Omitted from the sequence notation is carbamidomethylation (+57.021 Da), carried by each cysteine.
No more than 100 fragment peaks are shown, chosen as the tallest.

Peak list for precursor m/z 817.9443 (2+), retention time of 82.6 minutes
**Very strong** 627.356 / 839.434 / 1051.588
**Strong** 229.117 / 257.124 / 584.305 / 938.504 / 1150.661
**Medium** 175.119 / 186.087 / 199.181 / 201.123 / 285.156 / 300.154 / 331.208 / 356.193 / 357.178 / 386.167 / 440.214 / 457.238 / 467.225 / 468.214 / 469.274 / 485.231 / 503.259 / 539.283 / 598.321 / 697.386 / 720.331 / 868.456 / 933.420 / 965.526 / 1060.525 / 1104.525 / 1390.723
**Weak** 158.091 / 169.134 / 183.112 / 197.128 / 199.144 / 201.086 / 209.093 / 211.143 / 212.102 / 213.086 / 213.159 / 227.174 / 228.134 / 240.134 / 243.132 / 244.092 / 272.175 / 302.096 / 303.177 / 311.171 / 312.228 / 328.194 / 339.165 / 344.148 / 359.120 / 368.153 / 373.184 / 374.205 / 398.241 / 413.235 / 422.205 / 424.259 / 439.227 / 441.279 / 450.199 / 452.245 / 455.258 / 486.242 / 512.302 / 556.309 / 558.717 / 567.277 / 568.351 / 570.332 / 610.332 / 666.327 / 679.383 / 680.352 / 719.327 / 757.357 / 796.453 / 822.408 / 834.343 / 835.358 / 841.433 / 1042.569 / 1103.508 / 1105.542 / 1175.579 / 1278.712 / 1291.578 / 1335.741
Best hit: VEAGQVIVPDGPGLGAR
How sure: 99%
Matched intensity: 73%
Bonds covered: 11 of 16
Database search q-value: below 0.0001
Protein: Muconate cycloisomerase I (catB, Q5LM96)
Observed mass: 1633.874 Da
Labelled peaks: y(1)-NH3 (158.091) | int(VP-CO) (169.134) | y(1) (175.119) | int(GQ) (186.087) | int(VP) (197.128) | int(EA) (201.086) | a(2) (201.123) | int(GPG) (212.102) | int(PD) (213.086) | int(VI) (213.159) | int(QV) (228.134) | b(2) (229.117) | int(AGQ) (257.124) | int(GQV) (285.156) | b(3) (300.154) | y(3) (303.177) | int(VIV) (312.228) | b(4)-H2O (339.165) | int(AGQV) (356.193) | b(4) (357.178) | int(EAGQ) (386.167) | int(GQVI) (398.241) | a(5) (457.238) | b(5)-H2O (467.225) | b(5)-NH3 (468.214) | b(5) (485.231) | a(6) (556.309) | b(6)-NH3 (567.277) | y(6) (570.332) | b(6) (584.305) | y(7)-NH3 (610.332) | y(7) (627.356) | b(7)-H2O (679.383) | b(7)-NH3 (680.352) | b(7) (697.386) | b(8) (796.453) | y(9)-NH3 (822.408) | y(9) (839.434) | y(10) (938.504) | y(11) (1051.588) | y(12) (1150.661) | y(13) (1278.712) | y(14) (1335.741)

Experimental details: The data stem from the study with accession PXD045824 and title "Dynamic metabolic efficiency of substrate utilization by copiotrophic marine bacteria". The study covers Alteromonas macleodii and Ruegeria pomeroyi DSS-3. Protease used: trypsin. Which instrument? Orbitrap Fusion.